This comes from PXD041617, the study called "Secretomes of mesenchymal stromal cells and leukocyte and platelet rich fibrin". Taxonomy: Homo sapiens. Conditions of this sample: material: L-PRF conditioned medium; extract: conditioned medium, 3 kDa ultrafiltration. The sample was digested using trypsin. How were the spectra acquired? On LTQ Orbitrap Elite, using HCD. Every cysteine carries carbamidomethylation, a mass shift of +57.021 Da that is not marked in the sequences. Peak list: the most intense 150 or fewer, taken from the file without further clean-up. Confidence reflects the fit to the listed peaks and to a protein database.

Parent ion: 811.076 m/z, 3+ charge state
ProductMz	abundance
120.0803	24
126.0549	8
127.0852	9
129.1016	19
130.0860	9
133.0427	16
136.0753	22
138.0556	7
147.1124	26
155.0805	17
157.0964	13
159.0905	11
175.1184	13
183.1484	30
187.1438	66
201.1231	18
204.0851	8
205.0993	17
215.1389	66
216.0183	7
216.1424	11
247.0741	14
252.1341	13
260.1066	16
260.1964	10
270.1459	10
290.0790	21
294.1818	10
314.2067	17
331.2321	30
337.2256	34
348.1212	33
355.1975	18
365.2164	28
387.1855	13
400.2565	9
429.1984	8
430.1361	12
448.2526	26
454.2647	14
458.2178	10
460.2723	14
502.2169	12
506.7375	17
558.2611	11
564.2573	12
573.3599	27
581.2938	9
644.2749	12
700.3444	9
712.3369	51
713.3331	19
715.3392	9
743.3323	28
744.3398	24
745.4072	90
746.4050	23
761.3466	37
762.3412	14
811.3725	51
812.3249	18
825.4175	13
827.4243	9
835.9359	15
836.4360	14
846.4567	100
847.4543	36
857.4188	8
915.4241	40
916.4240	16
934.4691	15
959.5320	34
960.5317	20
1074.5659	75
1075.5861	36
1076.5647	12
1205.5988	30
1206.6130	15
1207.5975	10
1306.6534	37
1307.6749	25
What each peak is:
- 147.1124: y1
- 260.1964: y2
- 331.2321: y3
- 460.2723: y4
- 573.3599: y5
- 745.4072: y7
- 846.4567: y8
- 959.5320: y9
- 1074.5659: y10
- 1205.5988: y11
- 1306.6534: y12
- 835.9359: y16 2+
- 215.1389: b2
- 314.2067: b3
- 761.3466: b7
- 915.4241: b9
- 129.1016: y1-H2O
- 130.0860: y1-NH3
- 827.4243: y16-NH3 2+
- 743.3323: b7-H2O
- 187.1438: a2
- 127.0852: int PG-CO
- 155.0805: int PG
- 247.0741: int MD
- 252.1341: int PGP
- 260.1066: int VC
- 290.0790: int CE
- 348.1212: int TMD
- 365.2164: int PGPI
- 387.1855: int DLTG
- 429.1984: int DLEA
- 558.2611: int PITMD
- 133.0427: immonium C(cam)
- 216.1424: b2 iso1
- 744.3398: b7-H2O iso1
- 746.4050: y7 iso1
- 836.4360: y16 2+ iso1
- 847.4543: y8 iso1
- 916.4240: b9 iso1
- 960.5317: y9 iso1
Peptide call: TLVCESAPGPITMDLTGDLEALK
Certainty: near certain
Modified residues: only the fixed ones
Formula: C104H175N25O37S2
Calculated mass: 2430.2022 Da
Explained intensity: 62%
Bond coverage: 15 of 22
Protein match: Rho GDP-dissociation inhibitor 2 (ARHGDIB, P52566)
Neutral mass: 2430.206 Da
Order taken from the database: T1-L2, C4-A7, P8-G9, P10-I11, G17-D18